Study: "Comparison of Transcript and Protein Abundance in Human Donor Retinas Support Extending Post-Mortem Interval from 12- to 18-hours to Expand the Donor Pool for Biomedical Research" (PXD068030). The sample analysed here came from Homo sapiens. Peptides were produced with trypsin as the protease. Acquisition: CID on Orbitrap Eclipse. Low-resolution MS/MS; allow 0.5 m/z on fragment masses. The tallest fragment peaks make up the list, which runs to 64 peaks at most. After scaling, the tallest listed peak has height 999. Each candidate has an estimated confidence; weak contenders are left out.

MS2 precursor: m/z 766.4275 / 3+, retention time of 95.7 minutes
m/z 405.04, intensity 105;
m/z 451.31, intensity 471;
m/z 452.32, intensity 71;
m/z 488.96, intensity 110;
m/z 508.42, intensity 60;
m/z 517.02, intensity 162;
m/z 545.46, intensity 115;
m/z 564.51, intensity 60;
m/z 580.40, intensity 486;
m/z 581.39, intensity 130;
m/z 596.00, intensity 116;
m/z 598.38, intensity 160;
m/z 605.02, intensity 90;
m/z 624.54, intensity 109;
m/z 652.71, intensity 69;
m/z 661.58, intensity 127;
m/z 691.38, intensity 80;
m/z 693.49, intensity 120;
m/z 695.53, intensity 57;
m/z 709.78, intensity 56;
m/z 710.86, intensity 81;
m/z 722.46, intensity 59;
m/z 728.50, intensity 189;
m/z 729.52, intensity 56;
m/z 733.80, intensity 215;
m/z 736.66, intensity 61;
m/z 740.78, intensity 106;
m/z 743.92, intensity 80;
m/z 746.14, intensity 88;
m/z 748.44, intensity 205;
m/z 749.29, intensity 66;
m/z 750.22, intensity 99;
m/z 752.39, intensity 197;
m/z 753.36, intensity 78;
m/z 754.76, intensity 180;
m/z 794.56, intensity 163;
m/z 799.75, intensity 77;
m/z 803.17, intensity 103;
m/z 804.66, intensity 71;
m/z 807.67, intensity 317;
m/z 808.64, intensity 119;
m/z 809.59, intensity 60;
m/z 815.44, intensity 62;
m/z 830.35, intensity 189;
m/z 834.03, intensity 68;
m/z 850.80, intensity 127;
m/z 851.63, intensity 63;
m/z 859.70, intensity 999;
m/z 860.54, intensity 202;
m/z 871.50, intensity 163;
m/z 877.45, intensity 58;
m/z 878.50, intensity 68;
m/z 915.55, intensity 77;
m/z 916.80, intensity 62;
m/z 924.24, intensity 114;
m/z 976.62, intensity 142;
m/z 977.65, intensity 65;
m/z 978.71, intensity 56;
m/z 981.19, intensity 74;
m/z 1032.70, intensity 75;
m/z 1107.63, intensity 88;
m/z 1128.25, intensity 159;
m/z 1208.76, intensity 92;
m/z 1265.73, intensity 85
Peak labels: 451.31 (y1), 580.40 (y2), 693.49 (y3), 807.67 (y4), 1032.70 (y6), 517.02 (y6²⁺), 545.46 (y7²⁺), 661.58 (y9²⁺), 710.86 (y10²⁺), 691.38 (b3), 877.45 (b4), 976.62 (b5), 488.96 (b5²⁺), 1107.63 (b6), 1208.76 (b7), 605.02 (b7²⁺), 1265.73 (b8), 746.14 (b10²⁺), 803.17 (b11²⁺), 859.70 (b12²⁺), 924.24 (b13²⁺), 624.54 (b8-H2O²⁺), 596.00 (y8²⁺ or b7-H2O²⁺), 452.32 (y1 13C), 581.39 (y2 13C), 808.64 (y4 13C), 977.65 (b5 13C)
Peptide matches:
  [TMTpro]-ILC[Carbamidomethyl]WVMTGPQNLEK[TMTpro] | very strong, 99%
PTMs: a TMTpro tag on the N-terminus, carbamidomethylation on C3 and a TMTpro tag on K14 | Elemental formula: C91[13C]14H171N21[15N]4O27S2 | Mass error: +1.7 ppm | Explained intensity: 54% | Bond coverage: 10 of 13 | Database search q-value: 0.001 | From protein: Glycoprotein-N-acetylgalactosamine 3-beta-galactosyltransferase 1 (C1GALT1, Q9NS00) | Protein positions: 89-102